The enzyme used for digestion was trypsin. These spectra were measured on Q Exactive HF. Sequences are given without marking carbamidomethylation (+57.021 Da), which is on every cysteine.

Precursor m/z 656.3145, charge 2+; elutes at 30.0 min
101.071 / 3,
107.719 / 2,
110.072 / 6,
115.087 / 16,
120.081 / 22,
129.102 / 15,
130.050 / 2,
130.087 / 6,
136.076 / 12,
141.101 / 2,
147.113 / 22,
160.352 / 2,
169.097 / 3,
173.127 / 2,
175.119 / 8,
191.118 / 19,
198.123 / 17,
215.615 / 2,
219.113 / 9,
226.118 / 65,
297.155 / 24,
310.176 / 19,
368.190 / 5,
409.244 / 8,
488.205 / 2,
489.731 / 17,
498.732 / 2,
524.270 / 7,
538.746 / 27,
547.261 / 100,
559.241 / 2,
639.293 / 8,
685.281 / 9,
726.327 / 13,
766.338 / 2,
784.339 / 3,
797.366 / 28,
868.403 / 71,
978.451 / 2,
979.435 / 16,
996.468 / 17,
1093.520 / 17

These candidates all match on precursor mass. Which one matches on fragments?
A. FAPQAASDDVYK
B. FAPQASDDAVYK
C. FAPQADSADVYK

(A)

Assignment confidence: 99%
Peak labels:
- y10^2, 547.261
- y8, 868.403
- PQ internal, 226.118
- y7, 797.366
- y10-NH3^2, 538.746
- APQ internal, 297.155
- y1, 147.113
- imm(F), 120.081
- y2, 310.176
- a2, 191.118
- y9-H2O^2, 489.731
- PQ-CO internal, 198.123
- y10, 1093.520
- y9, 996.468
- y9-NH3, 979.435
- y1-H2O, 129.102
- y6, 726.327
- imm(Y), 136.076
- b2, 219.113
- y3, 409.244
- y5, 639.293
- y4, 524.270
- y1-NH3, 130.087
- APQA internal, 368.190
- imm(Q), 101.071
- AP internal, 169.097
- y9-H2O, 978.451
- y9^2, 498.732
- AP-CO internal, 141.101